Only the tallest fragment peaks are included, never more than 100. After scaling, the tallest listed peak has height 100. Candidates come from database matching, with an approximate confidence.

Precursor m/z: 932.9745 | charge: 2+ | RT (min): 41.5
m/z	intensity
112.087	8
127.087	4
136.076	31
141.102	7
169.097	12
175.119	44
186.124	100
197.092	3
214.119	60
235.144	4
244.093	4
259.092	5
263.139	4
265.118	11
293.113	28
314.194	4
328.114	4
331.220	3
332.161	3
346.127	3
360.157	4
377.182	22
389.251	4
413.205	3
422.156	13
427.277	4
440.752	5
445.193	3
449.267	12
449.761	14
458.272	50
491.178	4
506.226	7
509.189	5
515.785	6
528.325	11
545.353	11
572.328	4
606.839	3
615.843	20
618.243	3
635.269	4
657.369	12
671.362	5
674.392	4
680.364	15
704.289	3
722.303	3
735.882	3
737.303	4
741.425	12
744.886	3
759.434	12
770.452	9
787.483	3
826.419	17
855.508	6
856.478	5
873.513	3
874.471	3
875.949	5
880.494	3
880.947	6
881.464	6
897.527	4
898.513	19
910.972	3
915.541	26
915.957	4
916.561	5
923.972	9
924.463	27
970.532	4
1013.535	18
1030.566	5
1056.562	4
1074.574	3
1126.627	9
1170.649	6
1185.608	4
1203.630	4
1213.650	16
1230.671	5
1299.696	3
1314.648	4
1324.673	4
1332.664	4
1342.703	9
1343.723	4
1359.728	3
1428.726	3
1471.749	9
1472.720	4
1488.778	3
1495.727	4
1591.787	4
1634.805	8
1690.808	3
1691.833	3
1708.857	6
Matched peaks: y1 +R at 175.119, y2 +R at 331.220, y4 +TL at 545.353, y5 +E at 674.392, y6 +L at 787.483, y7 +Q at 915.541, y7++ at 458.272, y8 +D at 1030.566, y8++ at 515.785, y9++ +L at 572.328, y10 +S at 1230.671, y10++ at 615.843, y11 +E at 1359.728, y11++ at 680.364, y12 +E at 1488.778, y12++ at 744.886, y13++ +Y at 826.419, y14++ +V at 875.949, b2 +NV at 214.119, b3 +Y at 377.182, b4 +E at 506.226, b5 +E at 635.269, b6 +S at 722.303, b14 at 1690.808, y2-NH3 at 314.194, y3-NH3 at 427.277, y4-NH3 at 528.325, y5-NH3 at 657.369, y6-NH3 at 770.452, y7-H2O at 897.527, y7-NH3 at 898.513, y7-H2O++ at 449.267, y7-NH3++ at 449.761, y8-NH3 at 1013.535, y9-NH3 at 1126.627, y10-NH3 at 1213.650, y10-H2O++ at 606.839, y11-NH3 at 1342.703, y11-H2O++ at 671.362, y12-NH3 at 1471.749, y12-H2O++ at 735.882, y13-NH3 at 1634.805, b2-NH3 at 197.092, b3-NH3 at 360.157, b5-NH3 at 618.243, b6-H2O at 704.289, a2 at 186.124, precursor-H2O++ at 923.972, precursor-NH3++ at 924.463, int(VY-CO) at 235.144, int(DQ) at 244.093, int(EE) at 259.092, int(VY) at 263.139, int(YE-CO) at 265.118, int(YE) at 293.113, int(EES-H2O) at 328.114, int(EES) at 346.127, int(YEE) at 422.156, int(ESLD) at 445.193, int(YEES) at 509.189, Imm-R-NH3 at 112.087, Imm-Y at 136.076
Sequences that fit:
  NVYEESLDQLETLRR, 99%
Mods: none
Chemical formula: C79H129N23O29
Matched intensity: 81%
Stretches of unproven order: T12-L13

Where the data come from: Recorded for this sample: run type: standard. Method used for fragmentation: HCD. Origin: chemical peptide synthesis.